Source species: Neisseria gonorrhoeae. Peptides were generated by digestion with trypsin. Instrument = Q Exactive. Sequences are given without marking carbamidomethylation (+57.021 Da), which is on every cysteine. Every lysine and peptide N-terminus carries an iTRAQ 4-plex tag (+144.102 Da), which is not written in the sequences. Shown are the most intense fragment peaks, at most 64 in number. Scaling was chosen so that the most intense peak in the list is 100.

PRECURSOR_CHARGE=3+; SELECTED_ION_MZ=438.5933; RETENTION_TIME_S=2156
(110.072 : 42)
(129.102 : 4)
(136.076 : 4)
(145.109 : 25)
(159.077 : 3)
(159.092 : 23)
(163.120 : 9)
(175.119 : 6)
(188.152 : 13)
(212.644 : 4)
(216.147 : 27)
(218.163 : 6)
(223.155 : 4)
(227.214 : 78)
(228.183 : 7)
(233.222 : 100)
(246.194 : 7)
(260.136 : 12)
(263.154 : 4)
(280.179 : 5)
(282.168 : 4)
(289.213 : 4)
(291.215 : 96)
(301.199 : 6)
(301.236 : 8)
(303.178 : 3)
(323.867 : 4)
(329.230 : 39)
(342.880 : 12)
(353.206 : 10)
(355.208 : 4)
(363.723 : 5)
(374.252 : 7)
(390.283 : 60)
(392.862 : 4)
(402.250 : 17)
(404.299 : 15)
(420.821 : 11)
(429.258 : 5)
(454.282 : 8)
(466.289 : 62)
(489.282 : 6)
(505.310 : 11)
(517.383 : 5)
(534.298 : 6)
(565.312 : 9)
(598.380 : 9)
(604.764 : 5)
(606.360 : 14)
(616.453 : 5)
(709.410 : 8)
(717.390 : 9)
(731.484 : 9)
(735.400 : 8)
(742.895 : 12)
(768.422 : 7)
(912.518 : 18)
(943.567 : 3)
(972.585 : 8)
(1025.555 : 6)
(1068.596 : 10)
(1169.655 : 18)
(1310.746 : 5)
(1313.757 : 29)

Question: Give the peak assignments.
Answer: y1 +K (291.215), y2 +V (390.283), y3 +D (505.310), y4 +T (606.360), y5 +E (735.400), b1 +A (216.147), b2 +I (329.230), b3 +H (466.289), y5-H2O (717.390), a1 (188.152), a2 (301.236), imm(H) (110.072), cleaved tag (145.109)

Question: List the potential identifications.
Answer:
- AIHIETDVK, probability 0.99

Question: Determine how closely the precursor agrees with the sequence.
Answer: The m/z calculates to 438.5938, so the error is -1.0 ppm.